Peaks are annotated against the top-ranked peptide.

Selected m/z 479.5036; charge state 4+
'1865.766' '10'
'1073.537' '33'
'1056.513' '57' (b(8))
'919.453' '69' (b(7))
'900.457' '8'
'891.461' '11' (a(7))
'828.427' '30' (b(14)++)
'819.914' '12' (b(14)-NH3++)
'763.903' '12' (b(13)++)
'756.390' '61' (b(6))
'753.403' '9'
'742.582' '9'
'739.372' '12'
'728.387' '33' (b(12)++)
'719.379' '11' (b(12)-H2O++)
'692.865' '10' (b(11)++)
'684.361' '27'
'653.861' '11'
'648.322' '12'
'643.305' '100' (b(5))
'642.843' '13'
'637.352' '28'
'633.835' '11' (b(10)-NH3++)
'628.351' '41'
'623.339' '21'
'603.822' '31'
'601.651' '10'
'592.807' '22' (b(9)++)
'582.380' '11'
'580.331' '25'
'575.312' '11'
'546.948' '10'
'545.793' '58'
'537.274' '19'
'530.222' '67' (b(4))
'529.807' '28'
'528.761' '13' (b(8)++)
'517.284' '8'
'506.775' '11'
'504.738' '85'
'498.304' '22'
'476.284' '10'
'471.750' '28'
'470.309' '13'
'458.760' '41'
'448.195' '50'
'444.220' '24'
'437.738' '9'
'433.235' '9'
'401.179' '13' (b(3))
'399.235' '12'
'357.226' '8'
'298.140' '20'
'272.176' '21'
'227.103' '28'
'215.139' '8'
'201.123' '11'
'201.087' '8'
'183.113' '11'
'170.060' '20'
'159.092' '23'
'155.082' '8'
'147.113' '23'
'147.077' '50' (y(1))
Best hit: RDEELIYHKVTAAELQ
P(correct): 99%
Formula: C84H135N23O28; Theoretical neutral mass: 1913.9847 Da; Mass error: +0.3 ppm; Intensity explained: 38%; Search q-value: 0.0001; From protein: Endothelin-converting enzyme 1 (Ece1, Q4PZA2); Position in protein: 324-339; Observed mass: 1913.985 Da; Residues whose order the peaks leave open: R1-E3, V10-T11

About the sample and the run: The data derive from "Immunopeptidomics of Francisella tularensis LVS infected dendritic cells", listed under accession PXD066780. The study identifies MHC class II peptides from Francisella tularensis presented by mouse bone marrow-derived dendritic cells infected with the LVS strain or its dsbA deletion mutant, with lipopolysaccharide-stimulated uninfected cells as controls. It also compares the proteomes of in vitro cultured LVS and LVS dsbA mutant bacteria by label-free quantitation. MHC-II (I-Ab) complexes were immunoprecipitated with Y-3P antibody, acid-eluted and cleaned by SCX and C18 solid-phase extraction. Bacterial pellets were lysed in SDC and digested with Lys-C/trypsin. Nano-LC C18 reversed phase with positive-mode HCD DDA on a Q Exactive. Data were acquired on peptides that had not been treated with a protease. The data come from Q Exactive.